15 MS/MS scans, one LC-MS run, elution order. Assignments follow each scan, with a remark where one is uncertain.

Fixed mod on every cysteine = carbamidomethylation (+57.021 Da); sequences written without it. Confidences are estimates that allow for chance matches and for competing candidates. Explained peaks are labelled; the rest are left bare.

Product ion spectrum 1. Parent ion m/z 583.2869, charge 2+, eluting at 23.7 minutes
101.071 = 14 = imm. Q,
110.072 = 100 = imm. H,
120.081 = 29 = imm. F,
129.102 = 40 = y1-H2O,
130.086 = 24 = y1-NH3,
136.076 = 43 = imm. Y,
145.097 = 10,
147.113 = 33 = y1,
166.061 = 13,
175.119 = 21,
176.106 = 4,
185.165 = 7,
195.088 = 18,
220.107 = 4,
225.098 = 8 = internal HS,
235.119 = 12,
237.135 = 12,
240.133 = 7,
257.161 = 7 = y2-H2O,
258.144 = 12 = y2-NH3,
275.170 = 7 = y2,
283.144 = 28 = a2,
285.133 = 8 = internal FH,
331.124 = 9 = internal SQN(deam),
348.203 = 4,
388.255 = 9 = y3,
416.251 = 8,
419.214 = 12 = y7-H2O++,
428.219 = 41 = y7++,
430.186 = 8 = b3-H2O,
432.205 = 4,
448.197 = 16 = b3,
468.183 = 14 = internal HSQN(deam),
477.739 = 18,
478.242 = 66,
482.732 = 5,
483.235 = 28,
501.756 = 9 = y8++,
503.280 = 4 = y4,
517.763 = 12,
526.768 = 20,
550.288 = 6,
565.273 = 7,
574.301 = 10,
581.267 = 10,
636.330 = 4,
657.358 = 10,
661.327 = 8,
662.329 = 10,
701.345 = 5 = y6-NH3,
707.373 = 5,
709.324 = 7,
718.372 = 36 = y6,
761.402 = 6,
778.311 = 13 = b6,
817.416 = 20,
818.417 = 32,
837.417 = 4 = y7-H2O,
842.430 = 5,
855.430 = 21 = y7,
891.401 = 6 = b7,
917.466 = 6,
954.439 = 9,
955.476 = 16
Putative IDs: {"YFHSQN(deam)LQK": 0.98}

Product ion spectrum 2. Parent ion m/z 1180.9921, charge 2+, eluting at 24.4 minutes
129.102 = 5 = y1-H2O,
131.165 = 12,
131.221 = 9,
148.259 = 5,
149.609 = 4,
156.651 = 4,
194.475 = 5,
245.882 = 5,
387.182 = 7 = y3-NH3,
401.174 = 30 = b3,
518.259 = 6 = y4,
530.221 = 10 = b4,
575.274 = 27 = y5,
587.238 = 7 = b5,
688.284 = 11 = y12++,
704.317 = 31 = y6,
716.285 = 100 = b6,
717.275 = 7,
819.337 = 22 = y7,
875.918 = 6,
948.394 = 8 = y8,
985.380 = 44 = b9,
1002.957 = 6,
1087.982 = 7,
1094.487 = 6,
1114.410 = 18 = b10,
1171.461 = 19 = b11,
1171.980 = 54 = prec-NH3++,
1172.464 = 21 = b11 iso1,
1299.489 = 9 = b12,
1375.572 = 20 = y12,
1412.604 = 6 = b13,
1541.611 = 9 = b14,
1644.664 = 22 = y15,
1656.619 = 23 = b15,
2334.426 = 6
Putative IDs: {"REDEGEPGDEGQLEDEGNQEK picked at isotope +1": 0.99}

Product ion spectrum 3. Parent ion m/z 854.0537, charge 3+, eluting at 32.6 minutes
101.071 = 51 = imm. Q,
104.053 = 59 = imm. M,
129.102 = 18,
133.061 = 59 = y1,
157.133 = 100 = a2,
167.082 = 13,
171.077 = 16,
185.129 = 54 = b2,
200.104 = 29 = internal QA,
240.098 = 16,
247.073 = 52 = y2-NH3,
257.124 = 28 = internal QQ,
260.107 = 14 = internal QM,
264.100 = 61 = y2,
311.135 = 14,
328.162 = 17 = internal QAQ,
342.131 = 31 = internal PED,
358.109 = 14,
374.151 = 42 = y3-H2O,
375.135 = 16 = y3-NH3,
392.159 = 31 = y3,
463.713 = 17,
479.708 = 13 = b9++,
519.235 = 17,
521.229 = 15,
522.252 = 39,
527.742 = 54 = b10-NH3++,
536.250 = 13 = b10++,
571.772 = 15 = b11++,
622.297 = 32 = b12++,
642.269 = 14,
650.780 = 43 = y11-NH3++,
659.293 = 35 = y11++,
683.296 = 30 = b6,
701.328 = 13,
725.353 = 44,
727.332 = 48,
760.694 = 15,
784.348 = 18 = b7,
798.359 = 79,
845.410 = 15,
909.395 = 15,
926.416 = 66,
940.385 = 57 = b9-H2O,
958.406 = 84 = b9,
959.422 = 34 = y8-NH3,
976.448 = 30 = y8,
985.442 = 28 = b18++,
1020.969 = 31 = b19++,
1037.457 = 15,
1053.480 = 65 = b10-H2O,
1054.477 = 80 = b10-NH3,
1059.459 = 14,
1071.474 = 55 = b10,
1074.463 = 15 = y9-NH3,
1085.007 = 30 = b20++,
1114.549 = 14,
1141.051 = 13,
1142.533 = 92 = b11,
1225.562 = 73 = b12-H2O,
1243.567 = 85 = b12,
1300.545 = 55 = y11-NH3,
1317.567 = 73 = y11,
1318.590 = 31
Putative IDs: {"AINSCHTSSLATPEDKEQAQQMN": 0.99}

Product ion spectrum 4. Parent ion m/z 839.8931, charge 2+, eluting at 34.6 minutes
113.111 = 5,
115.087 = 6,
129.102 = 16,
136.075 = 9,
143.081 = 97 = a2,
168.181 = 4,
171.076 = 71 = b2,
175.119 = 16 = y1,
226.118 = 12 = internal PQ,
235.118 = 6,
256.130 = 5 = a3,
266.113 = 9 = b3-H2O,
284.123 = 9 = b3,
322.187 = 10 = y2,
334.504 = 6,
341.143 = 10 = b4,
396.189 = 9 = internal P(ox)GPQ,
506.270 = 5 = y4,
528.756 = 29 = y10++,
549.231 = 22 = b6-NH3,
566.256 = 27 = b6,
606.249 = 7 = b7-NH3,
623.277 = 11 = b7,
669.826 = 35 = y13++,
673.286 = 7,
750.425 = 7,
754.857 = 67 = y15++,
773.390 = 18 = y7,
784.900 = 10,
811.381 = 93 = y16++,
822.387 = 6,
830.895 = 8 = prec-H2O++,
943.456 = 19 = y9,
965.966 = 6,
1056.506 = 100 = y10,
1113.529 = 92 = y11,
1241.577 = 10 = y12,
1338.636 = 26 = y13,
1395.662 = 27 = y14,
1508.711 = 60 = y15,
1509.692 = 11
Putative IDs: {"GP(ox)P(ox)GPQGP(ox)P(ox)GPP(ox)GPSFR": 0.70, "something unlisted": 0.30}

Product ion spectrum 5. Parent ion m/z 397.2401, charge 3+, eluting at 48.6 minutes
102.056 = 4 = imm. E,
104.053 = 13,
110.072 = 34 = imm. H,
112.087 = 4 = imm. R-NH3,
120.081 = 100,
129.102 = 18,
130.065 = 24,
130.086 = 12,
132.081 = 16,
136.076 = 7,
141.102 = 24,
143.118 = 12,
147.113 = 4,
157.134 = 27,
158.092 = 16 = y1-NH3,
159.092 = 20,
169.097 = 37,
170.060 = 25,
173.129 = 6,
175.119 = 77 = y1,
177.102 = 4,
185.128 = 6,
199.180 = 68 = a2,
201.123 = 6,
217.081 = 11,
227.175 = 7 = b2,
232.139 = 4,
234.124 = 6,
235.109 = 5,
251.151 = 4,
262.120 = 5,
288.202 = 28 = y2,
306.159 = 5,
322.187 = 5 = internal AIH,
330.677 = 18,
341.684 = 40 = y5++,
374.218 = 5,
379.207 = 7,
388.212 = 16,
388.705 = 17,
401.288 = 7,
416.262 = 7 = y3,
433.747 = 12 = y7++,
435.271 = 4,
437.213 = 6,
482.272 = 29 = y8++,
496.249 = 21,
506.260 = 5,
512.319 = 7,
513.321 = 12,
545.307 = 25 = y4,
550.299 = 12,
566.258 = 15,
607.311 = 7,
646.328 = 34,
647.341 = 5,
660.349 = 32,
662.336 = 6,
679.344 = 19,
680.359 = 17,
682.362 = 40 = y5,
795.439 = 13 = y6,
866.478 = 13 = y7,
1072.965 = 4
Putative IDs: {"LLPAIHEQLR": 0.99}

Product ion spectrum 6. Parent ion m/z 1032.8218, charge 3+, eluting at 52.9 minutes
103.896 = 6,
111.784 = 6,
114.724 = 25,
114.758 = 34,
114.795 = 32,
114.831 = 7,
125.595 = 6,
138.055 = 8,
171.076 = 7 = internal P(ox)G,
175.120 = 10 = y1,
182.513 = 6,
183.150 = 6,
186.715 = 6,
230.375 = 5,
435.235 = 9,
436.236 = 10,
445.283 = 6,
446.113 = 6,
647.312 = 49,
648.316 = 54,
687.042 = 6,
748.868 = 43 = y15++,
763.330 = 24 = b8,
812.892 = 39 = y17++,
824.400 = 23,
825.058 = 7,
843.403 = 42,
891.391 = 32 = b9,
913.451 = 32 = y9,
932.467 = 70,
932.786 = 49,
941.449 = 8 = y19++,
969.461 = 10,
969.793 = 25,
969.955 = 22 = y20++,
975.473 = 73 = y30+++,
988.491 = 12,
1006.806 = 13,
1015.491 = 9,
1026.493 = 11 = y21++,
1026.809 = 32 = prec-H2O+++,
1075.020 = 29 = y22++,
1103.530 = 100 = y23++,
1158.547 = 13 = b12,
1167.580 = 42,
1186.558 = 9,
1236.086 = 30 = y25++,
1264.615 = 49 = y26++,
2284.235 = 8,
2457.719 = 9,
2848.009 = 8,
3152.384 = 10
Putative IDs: {"GDEGPIGHQGPIGQEGAP(ox)GRP(ox)GSP(ox)GLP(ox)GMPGR": 0.10, "GDEGPIGHQGPIGQEGAP(ox)GRP(ox)GSP(ox)GLPGMP(ox)GR": 0.10, "GDEGPIGHQGPIGQEGAP(ox)GRP(ox)GSPGLP(ox)GMP(ox)GR": 0.10, "something unlisted": 0.70}
The site of the modification is ambiguous.

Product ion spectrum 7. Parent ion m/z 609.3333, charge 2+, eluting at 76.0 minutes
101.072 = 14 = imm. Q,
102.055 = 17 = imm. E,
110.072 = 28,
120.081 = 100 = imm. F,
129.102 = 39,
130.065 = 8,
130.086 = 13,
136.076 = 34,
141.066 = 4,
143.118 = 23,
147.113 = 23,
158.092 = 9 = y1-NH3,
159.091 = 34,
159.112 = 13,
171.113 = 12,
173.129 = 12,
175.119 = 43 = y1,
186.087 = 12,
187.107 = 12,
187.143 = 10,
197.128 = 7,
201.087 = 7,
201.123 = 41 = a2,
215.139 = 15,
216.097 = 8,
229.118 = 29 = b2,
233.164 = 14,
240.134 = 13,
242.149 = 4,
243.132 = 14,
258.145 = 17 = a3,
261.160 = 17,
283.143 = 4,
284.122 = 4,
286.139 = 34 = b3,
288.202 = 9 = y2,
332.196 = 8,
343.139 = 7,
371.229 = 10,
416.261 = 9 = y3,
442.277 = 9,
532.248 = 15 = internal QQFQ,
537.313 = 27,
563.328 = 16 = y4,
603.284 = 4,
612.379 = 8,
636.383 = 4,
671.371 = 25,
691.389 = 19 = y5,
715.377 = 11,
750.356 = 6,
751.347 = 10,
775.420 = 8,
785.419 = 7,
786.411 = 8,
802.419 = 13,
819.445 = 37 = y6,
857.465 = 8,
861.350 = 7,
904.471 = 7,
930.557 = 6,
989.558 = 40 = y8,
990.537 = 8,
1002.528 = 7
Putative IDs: {"VEGIQQFQLR": 0.99}

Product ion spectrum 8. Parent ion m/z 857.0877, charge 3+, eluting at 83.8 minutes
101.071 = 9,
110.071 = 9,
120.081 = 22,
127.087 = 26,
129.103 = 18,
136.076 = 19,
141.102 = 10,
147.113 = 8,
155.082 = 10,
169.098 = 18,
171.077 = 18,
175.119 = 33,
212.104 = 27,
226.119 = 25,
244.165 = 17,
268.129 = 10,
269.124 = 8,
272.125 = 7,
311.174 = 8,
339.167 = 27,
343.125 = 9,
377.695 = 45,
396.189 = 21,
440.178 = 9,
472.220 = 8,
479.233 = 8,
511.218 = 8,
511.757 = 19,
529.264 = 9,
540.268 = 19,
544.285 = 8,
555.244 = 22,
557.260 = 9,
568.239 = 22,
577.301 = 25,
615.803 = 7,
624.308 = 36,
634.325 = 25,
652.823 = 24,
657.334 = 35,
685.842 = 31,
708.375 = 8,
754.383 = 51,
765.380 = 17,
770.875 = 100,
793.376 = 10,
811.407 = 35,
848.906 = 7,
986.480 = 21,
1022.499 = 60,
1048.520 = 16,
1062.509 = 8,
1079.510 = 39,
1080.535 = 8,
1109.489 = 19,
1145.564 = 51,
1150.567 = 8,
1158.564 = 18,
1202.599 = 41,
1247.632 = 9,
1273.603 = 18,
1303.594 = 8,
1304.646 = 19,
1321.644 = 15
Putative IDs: unidentified

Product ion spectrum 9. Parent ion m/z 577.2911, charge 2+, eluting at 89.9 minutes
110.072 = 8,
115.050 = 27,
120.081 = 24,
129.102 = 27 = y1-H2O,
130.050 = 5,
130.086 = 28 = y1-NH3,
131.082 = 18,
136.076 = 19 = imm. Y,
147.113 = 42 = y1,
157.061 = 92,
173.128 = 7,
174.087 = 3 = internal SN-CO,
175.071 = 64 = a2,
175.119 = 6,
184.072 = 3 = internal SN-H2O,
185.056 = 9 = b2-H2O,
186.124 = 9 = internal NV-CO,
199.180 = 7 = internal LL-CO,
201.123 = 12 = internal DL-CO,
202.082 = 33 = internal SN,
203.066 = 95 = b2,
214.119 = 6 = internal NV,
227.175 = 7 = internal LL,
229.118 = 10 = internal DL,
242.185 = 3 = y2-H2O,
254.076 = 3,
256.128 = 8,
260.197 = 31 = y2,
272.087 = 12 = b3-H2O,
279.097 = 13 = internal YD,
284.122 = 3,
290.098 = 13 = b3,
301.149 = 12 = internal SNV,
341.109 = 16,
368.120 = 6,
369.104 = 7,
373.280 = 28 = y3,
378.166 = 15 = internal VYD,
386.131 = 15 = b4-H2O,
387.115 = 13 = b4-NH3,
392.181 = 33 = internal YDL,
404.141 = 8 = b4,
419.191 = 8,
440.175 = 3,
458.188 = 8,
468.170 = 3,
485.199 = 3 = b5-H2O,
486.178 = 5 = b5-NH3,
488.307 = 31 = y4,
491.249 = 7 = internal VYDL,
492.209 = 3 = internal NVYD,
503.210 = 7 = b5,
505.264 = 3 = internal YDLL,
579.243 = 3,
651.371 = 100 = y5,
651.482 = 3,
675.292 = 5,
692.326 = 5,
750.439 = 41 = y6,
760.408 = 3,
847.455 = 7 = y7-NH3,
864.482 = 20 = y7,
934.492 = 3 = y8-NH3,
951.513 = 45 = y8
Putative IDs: {"SDSNVYDLLK": 0.99}

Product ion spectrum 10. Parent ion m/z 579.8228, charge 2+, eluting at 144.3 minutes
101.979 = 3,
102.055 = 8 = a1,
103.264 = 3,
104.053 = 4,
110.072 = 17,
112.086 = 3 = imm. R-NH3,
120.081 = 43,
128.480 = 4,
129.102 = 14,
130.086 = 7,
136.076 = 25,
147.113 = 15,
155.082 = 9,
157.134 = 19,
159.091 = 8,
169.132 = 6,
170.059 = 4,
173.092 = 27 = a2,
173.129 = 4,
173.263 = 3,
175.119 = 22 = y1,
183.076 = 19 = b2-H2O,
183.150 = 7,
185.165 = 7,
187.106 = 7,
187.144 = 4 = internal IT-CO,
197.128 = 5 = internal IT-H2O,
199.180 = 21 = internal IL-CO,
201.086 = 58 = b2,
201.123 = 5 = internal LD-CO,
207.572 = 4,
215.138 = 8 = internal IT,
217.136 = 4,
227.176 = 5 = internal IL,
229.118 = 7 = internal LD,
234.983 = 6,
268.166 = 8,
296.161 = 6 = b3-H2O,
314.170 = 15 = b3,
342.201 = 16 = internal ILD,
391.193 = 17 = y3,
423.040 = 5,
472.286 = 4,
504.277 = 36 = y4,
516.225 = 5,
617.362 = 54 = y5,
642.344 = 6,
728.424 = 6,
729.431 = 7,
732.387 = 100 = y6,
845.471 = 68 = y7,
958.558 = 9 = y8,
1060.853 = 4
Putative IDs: {"EAILDIITS(fo)R": 0.60, "EAILDIIT(fo)SR": 0.25}
The site of the modification is ambiguous.

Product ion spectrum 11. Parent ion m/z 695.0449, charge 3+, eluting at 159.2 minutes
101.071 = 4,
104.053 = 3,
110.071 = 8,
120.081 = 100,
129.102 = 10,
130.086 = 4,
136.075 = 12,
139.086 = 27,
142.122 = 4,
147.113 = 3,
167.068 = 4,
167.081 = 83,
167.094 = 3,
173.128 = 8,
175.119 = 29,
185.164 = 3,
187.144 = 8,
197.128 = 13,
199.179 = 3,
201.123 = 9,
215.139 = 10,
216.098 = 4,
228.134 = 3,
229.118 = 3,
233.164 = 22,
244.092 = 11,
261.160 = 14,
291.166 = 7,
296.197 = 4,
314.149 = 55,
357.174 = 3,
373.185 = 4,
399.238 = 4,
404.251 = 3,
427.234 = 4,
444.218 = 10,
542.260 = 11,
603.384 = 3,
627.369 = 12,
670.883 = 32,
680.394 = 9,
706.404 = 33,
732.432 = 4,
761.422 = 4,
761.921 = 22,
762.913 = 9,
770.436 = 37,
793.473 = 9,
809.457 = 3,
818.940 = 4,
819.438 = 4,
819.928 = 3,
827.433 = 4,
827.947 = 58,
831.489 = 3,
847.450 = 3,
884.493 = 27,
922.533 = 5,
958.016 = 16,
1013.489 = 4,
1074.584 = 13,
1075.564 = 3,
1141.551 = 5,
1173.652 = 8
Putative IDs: no peptide assigned

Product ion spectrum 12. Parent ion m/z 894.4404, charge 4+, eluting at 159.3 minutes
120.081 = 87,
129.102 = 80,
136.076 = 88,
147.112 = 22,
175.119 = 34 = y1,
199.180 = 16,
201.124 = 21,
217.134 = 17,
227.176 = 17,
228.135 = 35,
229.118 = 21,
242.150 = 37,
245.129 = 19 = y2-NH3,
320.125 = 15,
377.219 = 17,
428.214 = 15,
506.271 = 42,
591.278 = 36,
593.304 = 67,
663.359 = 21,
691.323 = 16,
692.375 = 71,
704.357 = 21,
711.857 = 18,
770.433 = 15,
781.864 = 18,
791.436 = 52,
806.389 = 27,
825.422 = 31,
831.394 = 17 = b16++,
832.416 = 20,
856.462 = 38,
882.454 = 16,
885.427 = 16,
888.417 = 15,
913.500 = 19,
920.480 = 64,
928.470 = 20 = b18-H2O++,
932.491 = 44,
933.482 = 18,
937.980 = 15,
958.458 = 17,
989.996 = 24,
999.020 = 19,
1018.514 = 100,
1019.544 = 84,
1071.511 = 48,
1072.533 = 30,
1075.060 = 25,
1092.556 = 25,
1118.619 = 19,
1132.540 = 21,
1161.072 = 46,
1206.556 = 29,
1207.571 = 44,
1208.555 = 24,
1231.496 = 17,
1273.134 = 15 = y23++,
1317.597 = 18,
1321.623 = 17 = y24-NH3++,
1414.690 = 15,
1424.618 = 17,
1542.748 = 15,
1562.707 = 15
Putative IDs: {"KAALSWSNGNGTASCRVLLESIGSHEELTQDSR picked at isotope +1": 0.35, "something unlisted": 0.65}

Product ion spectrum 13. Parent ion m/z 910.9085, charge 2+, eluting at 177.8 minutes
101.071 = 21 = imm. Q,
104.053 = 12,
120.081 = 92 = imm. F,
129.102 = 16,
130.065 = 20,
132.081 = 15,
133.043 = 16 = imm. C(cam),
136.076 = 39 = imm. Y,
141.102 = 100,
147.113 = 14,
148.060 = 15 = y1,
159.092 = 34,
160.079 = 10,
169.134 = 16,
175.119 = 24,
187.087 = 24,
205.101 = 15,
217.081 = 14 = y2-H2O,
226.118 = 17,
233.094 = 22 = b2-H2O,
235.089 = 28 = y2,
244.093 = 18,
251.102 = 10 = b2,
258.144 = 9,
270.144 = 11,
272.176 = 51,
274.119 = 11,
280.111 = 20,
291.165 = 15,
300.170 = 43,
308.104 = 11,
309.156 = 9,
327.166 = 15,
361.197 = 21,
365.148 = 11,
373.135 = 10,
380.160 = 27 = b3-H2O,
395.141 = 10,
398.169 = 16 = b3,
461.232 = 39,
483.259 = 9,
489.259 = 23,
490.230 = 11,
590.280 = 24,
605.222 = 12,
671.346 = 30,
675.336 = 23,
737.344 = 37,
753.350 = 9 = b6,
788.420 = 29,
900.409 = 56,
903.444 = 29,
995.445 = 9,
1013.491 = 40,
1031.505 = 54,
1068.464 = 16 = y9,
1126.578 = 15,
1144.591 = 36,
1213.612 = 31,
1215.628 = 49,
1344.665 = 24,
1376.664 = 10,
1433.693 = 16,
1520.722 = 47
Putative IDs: {"YSFLQNPQTSLCFSE": 0.75, "something unlisted": 0.25}

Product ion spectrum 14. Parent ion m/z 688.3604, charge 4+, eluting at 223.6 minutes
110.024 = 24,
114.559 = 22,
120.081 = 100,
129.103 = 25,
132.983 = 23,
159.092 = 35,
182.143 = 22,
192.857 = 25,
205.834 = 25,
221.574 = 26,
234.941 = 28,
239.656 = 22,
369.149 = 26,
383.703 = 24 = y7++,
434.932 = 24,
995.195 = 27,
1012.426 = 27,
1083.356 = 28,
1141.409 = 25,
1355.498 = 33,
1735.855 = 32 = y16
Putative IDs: {"KLMAMQRPGPYDRPGAGRGYNSIGR picked at isotope +2": 0.55, "something unlisted": 0.45}

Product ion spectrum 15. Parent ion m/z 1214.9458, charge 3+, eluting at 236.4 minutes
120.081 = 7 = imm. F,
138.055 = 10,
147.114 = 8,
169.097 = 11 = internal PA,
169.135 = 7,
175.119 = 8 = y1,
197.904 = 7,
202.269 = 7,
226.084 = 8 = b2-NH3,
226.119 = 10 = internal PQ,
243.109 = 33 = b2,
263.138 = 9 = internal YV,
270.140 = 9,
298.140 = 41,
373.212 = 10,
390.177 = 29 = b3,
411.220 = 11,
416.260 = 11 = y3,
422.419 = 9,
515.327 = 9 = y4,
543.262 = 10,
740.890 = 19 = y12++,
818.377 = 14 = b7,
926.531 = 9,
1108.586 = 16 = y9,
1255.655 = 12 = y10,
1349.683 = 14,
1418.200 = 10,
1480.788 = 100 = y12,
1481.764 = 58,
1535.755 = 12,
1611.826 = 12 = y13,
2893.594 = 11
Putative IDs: {"NQFPPAYGGISEVNQP(ox)AELMPQFSTIEYVIQR picked at isotope +3": 0.70, "NQFPPAYGGISEVNQPAELM(ox)PQFSTIEYVIQR picked at isotope +3": 0.10, "something unlisted": 0.20}
The site of the modification is ambiguous.

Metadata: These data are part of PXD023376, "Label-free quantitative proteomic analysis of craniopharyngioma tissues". Organism(s): Homo sapiens. Frozen tumor tissue digested with trypsin; label-free nanoLC-MS/MS on Ultimate 3000 RSLC with EASY-Spray C18 50 cm column coupled to Q Exactive Plus, data-dependent top-15 HCD acquisition. Enzymatic digestion was performed using trypsin. Instrument and fragmentation method: Q Exactive Plus, HCD.